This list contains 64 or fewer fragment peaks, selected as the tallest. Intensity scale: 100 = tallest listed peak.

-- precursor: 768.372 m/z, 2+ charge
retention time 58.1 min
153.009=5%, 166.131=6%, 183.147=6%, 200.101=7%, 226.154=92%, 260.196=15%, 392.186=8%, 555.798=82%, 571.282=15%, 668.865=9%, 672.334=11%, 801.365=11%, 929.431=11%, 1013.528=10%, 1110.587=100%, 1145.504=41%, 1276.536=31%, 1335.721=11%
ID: RDEAVTEQSEMLK
How sure: 99%
Next best: none found
Formula: C62H106N18O25S | Calculated mass: 1534.7297 Da | Explained intensity: 30% | Cleavages seen: 6 of 12 | Protein: Small ribosomal subunit protein bS6 (rpsF, Q9HUM9) | Organism: Pseudomonas aeruginosa | Precursor neutral mass: 1534.729 Da
Identified fragments: 260.196 (y2); 571.282 (b5); 672.334 (b6); 801.365 (b7); 929.431 (b8); 1145.504 (b10); 1276.536 (b11); 392.186 (b7-H2O^2+)

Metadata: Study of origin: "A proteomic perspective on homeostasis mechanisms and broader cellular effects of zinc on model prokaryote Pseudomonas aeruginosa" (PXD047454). Species of origin: Pseudomonas aeruginosa PAO1. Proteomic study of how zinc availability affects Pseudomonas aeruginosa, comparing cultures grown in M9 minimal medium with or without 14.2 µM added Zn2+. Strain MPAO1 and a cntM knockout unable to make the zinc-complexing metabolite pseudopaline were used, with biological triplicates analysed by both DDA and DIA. Experimental condition: material: cells; medium: M9 minimal medium; time: 16 h (mid-log phase). enzyme=trypsin. Instrument = Q Exactive.